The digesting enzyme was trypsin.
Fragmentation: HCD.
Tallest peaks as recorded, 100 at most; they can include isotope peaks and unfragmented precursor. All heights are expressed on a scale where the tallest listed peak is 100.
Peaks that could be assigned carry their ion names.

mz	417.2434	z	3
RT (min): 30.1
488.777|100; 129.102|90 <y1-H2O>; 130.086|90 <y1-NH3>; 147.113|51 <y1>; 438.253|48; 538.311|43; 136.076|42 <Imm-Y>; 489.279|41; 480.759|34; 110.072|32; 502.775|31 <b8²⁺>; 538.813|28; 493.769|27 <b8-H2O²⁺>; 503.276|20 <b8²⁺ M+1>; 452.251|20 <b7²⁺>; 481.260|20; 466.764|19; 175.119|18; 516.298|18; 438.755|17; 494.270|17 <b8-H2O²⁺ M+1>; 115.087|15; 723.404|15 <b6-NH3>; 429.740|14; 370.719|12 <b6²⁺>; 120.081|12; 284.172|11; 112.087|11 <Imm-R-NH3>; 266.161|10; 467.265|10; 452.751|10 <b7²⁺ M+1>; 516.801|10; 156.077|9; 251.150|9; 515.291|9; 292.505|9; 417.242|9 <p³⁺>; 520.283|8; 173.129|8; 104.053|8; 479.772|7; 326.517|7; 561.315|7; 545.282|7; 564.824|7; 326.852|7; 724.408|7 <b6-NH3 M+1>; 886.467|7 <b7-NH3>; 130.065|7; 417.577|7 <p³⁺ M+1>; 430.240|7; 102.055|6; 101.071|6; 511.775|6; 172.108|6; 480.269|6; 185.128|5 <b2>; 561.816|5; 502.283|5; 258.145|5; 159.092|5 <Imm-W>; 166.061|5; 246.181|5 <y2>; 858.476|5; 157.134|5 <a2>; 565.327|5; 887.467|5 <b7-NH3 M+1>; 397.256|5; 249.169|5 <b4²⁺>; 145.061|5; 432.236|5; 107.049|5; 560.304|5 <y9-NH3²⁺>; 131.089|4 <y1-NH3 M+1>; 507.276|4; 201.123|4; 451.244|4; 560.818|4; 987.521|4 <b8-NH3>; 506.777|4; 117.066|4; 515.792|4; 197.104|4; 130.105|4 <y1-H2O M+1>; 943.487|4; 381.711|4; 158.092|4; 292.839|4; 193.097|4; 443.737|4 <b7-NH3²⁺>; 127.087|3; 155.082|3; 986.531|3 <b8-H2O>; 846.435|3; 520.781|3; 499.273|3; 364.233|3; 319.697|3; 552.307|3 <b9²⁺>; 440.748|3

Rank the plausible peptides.
LARRWGYTVK
Probability correct: 99%
Next best: none found

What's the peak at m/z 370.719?
The peak at m/z 370.719 is assigned to b6²⁺, which represents the first 6 residues (LARRWG), charge 2+.

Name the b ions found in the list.
b2, b4, b6, b7, b8 and b9.

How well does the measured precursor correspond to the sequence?
m/z (calc) = 417.2437; error = -0.6 ppm.